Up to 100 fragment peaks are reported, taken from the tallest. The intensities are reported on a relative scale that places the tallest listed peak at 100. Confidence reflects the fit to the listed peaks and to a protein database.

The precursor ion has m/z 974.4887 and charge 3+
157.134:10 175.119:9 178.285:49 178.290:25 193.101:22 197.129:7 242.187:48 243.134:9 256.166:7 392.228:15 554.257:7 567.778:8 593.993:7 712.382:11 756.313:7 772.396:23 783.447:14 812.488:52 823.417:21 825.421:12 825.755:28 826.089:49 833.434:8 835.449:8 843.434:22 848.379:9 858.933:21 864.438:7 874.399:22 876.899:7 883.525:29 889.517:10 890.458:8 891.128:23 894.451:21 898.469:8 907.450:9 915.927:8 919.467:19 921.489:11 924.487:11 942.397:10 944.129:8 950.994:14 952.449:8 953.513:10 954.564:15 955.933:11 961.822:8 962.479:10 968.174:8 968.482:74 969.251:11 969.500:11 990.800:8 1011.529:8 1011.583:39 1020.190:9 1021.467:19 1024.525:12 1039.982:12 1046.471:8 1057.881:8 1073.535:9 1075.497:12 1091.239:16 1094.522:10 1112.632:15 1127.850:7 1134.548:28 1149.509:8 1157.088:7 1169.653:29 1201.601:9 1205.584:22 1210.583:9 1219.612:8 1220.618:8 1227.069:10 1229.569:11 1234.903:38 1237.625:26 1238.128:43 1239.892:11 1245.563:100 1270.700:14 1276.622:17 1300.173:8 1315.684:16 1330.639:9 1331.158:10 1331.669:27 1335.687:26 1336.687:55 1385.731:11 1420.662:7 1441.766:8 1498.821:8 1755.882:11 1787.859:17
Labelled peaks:
256.166,b(3)
712.382,y(17)-H2O++
812.488,y(8)
823.417,y(19)++
858.933,y(20)++
874.399,b(9)
883.525,y(9)
894.451,y(21)++
950.994,y(22)++
954.564,y(10)
968.482,parent-H2O+++
1011.583,y(11)
1021.467,b(10)
1024.525,y(23)++
1112.632,y(12)
1134.548,b(11)
1169.653,y(13)
1205.584,b(12)
1270.700,y(14)
1276.622,b(13)
1441.766,y(17)
Call: AALEGADM(ox)VFIAAGM(ox)GGGTGTGAAPVVAEVAK
Chance of being right: 0.90
Mods: oxidation on M8 and oxidation on M15
Share of listed intensity explained: 29%
Bonds covered: 14 of 31
Source protein: Cell division protein FtsZ (ftsZ, P0A9A8)
Measured neutral mass: 2920.444 Da

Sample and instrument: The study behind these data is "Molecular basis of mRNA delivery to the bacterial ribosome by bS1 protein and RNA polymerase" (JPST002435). Taxonomy: Escherichia coli. Conditions of this sample: fraction: peptide SEC fraction 6. Proteins were subjected to digestion with trypsin. Tandem mass spectra were obtained on Orbitrap Fusion Lumos by means of HCD fragmentation.